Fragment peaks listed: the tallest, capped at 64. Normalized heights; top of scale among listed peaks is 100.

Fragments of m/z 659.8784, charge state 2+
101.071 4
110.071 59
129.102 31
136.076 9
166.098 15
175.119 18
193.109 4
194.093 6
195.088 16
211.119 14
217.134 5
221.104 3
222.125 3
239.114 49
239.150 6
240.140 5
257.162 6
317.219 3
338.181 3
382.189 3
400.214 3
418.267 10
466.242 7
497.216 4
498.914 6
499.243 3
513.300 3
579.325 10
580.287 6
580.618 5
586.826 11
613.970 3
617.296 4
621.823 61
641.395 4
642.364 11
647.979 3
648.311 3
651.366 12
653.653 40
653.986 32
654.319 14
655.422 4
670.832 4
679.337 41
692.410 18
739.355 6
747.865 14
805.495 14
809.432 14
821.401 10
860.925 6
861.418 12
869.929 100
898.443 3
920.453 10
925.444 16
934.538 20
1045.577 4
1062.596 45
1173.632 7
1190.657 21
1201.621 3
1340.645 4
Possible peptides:
  KQQEILLQYR	99%
Mods: none
Precursor mass error: +1.3 ppm
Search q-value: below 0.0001
From protein: Leucine--tRNA ligase (leuS, F0RDI9)
Taxon: Cellulophaga lytica
Neutral mass: 1317.742 Da
Residues whose order the peaks leave open: none
Peak assignments: {"175.119": "y1", "338.181": "y2", "466.242": "y3", "579.325": "y4", "692.410": "y5", "805.495": "y6", "934.538": "y7", "1062.596": "y8", "1190.657": "y9", "257.162": "b2", "1045.577": "y8-NH3", "1173.632": "y9-NH3", "586.826": "y9-H2O++", "239.150": "b2-H2O", "651.366": "prec-NH3++", "101.071": "immonium Q", "136.076": "immonium Y"}

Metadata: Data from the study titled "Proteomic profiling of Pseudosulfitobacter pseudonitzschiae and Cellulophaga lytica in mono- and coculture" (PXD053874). The study's record names Cellulophaga lytica and Pseudosulfitobacter pseudonitzschiae. Conditions of this sample: material: cells from agar colonies; medium: RMAR agar (1.2% agar). Protease: trypsin. Fragmentation: HCD; instrument: Orbitrap Exploris 480.